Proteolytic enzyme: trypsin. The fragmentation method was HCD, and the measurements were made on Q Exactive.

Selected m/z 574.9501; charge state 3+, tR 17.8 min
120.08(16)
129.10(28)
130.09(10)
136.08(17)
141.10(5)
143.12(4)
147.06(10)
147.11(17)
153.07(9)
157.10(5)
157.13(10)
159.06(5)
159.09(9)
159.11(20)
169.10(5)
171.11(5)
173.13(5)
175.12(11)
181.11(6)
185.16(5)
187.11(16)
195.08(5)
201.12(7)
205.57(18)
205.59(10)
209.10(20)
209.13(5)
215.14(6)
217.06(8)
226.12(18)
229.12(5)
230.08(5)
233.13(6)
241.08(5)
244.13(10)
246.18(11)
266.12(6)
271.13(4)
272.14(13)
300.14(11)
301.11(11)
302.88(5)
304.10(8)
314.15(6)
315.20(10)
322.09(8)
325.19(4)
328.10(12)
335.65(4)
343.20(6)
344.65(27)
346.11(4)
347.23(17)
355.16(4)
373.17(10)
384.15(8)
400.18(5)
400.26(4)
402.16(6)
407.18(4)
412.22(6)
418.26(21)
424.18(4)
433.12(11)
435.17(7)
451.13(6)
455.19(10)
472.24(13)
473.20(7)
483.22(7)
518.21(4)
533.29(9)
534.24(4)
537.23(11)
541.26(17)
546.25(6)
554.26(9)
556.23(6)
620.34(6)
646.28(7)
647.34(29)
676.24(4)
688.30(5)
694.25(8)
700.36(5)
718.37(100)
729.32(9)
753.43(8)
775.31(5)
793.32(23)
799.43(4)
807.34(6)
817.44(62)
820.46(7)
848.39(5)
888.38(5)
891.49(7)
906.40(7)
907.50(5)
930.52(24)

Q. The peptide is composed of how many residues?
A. Length: 16 residues.

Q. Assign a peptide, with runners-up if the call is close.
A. {"VSGVEC(pam)M(ox)IVANDATVK": "90%"}

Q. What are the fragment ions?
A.
147.11: y1+ +K
246.18: y2+ +V
347.23: y3+ +T
418.26: y4+ +A
533.29: y5+ +D
647.34: y6+ +N
718.37: y7+ +A
817.44: y8+ +V
930.52: y9+ +I
187.11: b2+ +VS
244.13: b3+ +G
343.20: b4+ +V
472.24: b5+ +E
646.28: b6+ +C(pam)
793.32: b7+ +M(ox)
906.40: b8+ +I
129.10: y1-H2O+
130.09: y1-NH3+
400.26: y4-H2O+
201.12: y4-NH3++
700.36: y7-H2O+
799.43: y8-H2O+
169.10: b2-H2O+
226.12: b3-H2O+
325.19: b4-H2O+
729.32: b7-CH4SO+
775.31: b7-H2O+
888.38: b8-H2O+
159.11: a2+
315.20: a4+
143.12: internal-VA-CO
157.10: internal-GV
171.11: internal-VA
229.12: internal-VE
230.08: internal-ND
301.11: internal-AND
304.10: internal-EC(pam)
322.09: internal-C(pam)M(ox)
373.17: internal-SGVE
400.18: internal-VAND
402.16: internal-NDAT
433.12: internal-EC(pam)M(ox)-H2O
435.17: internal-C(pam)M(ox)I
451.13: internal-EC(pam)M(ox)
534.24: internal-C(pam)M(ox)IV

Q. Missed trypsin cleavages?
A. Missed cleavages: none.